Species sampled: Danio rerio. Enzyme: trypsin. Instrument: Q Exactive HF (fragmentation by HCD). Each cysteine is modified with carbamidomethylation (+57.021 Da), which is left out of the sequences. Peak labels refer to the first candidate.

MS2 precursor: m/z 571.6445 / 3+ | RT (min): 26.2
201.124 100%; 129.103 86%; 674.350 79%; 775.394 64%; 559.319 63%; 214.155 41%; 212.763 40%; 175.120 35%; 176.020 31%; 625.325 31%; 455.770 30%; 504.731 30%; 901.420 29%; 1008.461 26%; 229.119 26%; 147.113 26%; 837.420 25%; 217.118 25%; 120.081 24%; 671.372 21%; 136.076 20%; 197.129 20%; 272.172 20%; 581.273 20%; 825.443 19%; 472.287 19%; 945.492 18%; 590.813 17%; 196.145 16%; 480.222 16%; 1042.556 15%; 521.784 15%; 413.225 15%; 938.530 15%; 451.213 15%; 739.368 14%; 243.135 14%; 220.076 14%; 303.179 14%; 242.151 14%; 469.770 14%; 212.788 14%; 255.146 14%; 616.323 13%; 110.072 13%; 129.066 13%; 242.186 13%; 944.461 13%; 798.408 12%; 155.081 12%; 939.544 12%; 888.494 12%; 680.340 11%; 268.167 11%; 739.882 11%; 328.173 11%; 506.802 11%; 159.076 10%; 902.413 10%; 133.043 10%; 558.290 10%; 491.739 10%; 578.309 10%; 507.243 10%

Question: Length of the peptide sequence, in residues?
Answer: Length: 16 residues.

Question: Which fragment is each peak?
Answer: y1 (175.120) | y2 (272.172) | y4 (472.287) | y5 (559.319) | y6 (674.350) | y7 (775.394) | y8 (888.494) | y9 (945.492) | y10 (1042.556) | y10++ (521.784) | b5 (558.290) | b6 (671.372) | b8 (825.443) | b8++ (413.225) | b9 (938.530) | b9++ (469.770) | y2-NH3 (255.146) | internal IPG (268.167)

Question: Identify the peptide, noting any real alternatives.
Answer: KGEKDIPGLTDSTVPR
Reliability: 0.99

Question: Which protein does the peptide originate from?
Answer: 40S ribosomal protein S6 (rps6, Q6DHL6), residues 116 to 131.

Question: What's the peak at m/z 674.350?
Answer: The ion at m/z 674.350 is y6, corresponding to the last 6 residues (DSTVPR), charge 1+.

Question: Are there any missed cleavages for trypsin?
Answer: 2, after K1 and K4.